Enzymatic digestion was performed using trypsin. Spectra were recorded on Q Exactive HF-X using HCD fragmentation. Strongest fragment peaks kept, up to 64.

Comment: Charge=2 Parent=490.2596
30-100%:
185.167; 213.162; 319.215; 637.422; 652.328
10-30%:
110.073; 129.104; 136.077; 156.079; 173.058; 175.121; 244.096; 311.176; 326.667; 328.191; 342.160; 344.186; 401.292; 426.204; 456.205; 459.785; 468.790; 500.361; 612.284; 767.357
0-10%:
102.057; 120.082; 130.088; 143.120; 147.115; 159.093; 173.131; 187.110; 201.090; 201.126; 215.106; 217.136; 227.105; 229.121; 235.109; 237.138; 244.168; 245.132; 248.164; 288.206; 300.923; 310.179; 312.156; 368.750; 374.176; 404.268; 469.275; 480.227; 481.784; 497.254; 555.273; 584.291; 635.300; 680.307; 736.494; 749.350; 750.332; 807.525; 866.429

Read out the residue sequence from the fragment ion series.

The neutral mass of the precursor (m/z 490.2596, 2+) is 978.505 Da.

For the y series, read from the C-terminus and start from water plus a proton (19.018):
y1 156.079: +137.061 = H
y2 342.160: +186.081 = W
y3 456.205: +114.045 = N
y4 555.273: +99.068 = V
y5 652.328: +97.055 = P
y6 767.357: +115.029 = D
y7 866.429: +99.072 = V
How far from the last y ion to MH+? 113.08 = L/I

b series | from N-terminus | start H+ (1.007):
b2 213.162: +212.155 = a gap consistent with L/I + V
b3 328.191: +115.029 = D

Matched peptide: IVDPVNWH. Calculated mass: 978.492 Da. These steps cannot tell L from I.

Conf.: firm, 99%
Marked peaks: a2+ (185.17), y5+ (652.33), b2+ (213.16), imm. H (110.07), y6+ (767.36), y1+ (156.08), y3+ (456.21), y2+ (342.16), y5++ (326.67), int PVN (311.18), int DPVN (426.20), b3+ (328.19), b3-H2O+ (310.18), int VD-CO (187.11), int PVNW (497.25), y4+ (555.27), y7+ (866.43), int VD (215.11), imm. W (159.09), y6-NH3+ (750.33), y5-NH3+ (635.30), y6-H2O+ (749.35)